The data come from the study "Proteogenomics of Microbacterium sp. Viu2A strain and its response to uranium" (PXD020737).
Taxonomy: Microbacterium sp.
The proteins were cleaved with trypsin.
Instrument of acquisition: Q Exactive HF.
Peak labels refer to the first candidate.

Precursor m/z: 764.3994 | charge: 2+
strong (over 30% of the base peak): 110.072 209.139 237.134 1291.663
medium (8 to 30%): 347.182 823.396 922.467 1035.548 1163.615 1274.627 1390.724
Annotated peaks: 1291.663 [y10]; 237.134 [b2]; 209.139 [a2]; 110.072 [immonium H]; 347.182 [b3-H2O]; 1274.627 [y10-NH3]; 1163.615 [y9]; 1035.548 [y8]; 1390.724 [y11]; 922.467 [y7]; 823.396 [y6]
Top candidate: HVQQLVEENYLR
How sure: likely, 80%
Close rivals: HVQQLVQEDYLR (long shot, 10%)
Different peptides fit this precursor.
Measured neutral mass: 1526.784 Da